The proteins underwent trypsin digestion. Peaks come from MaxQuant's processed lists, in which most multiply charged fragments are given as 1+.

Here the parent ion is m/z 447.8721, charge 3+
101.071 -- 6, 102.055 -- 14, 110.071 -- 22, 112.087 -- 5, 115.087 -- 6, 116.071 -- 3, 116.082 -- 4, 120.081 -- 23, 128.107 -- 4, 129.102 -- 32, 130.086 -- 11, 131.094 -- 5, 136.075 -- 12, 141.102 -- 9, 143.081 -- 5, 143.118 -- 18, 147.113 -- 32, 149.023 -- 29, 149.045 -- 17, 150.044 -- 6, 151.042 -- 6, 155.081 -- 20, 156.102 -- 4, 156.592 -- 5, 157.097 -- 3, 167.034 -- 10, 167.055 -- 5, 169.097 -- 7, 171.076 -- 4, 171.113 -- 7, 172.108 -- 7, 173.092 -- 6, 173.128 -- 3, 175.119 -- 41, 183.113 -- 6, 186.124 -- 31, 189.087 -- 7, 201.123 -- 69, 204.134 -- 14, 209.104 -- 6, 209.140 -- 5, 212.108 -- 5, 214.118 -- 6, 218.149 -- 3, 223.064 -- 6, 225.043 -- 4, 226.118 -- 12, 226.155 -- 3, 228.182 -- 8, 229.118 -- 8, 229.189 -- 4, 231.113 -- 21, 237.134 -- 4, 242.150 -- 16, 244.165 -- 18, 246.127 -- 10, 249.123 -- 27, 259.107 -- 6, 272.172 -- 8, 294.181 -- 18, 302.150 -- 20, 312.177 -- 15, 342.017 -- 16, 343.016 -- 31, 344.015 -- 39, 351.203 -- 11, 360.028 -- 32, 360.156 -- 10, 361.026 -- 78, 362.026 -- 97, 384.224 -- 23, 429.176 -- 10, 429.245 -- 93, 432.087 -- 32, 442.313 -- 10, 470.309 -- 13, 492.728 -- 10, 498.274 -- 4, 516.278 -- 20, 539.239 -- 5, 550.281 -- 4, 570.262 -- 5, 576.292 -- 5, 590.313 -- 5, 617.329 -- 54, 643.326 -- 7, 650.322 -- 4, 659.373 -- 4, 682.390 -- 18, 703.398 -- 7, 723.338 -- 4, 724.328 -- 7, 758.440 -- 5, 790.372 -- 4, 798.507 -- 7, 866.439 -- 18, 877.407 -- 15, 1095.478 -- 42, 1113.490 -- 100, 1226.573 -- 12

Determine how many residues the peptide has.
Length: 10 residues.

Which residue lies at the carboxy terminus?
R (arginine).

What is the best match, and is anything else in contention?
DLEREEEEHR, confident

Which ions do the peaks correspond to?
102.055 immonium E, 110.071 immonium H, 112.087 immonium R-NH3, 156.592 y2^2+, 175.119 y1, 201.123 a2, 212.108 y3-H2O^2+, 229.118 b2, 249.123 b4-NH3^2+, 312.177 y2, 492.728 y7^2+, 570.262 y4, 1095.478 y8-H2O, 1113.490 y8, 1226.573 y9